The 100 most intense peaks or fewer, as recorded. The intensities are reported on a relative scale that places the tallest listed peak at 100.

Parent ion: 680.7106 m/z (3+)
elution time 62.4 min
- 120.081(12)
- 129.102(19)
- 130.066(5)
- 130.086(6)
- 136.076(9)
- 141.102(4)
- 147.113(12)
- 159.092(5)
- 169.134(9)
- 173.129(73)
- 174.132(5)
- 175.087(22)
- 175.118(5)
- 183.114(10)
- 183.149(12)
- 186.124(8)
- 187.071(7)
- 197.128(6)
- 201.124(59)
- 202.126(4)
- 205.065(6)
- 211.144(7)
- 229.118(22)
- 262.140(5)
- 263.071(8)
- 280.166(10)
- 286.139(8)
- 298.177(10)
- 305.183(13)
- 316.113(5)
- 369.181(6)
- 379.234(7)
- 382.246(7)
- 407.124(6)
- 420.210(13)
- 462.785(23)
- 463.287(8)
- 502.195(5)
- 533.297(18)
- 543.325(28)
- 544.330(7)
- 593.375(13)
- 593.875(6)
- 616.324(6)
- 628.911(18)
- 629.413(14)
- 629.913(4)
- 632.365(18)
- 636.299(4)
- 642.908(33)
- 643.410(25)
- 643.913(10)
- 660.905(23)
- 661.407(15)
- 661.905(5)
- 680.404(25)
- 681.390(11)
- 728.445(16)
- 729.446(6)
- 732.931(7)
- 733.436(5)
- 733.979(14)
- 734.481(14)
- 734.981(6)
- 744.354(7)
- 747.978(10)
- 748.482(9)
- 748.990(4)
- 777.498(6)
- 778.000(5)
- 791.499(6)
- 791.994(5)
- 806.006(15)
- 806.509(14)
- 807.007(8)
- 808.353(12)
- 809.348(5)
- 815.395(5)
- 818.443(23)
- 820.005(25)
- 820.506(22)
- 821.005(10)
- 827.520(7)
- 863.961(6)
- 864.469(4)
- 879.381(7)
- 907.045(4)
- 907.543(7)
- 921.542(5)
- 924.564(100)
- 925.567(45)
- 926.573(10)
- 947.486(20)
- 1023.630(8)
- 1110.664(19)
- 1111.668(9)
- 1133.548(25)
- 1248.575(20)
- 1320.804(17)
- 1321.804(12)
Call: TVIDM[+15.9949]GSPISVPVGKPTLGR - 99%
Mods: oxidation on M5
Share of listed intensity explained: 43%
Protein: ATP synthase subunit beta (atpB, A0A6B7ILI1)
Precursor neutral mass: 2039.110 Da
Specificity: one end was not made by the enzyme
Order not fixed by the main ion series: T1-V2, D4-M5, G6-S7, P8-I9, P12-V13, G14-K15, P16-G19
Ions assigned: 173.129: a2; 174.132: a2 M+1; 175.118: y1; 183.114: b2-H2O; 201.124: b2; 202.126: b2 M+1; 280.166: SPI-H2O internal; 298.177: SPI internal; 382.246: PVGK internal; 407.124: DM[+15.9949]GS internal; 462.785: y9++; 463.287: y9++ M+1; 543.325: y5; 544.330: y5 M+1; 660.905: y13++; 661.407: y13++ M+1; 661.905: y13++ M+2; 728.445: y7; 729.446: y7 M+1; 732.931: y15++; 733.436: y15++ M+1; 863.961: y17++; 864.469: y17++ M+1; 907.543: y9-NH3; 924.564: y9; 925.567: y9 M+1; 926.573: y9 M+2; 1023.630: y10; 1110.664: y11; 1111.668: y11 M+1; 1320.804: y13; 1321.804: y13 M+1

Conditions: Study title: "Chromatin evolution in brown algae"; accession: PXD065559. Experimental condition: organism: Undaria pinnatifida; medium: Provasoli enriched seawater; extract: acid-extracted histones, in-gel trypsin digest; method: Orbitrap Astral, data-dependent acquisition. The proteins had been digested by trypsin. Fragmentation | HCD.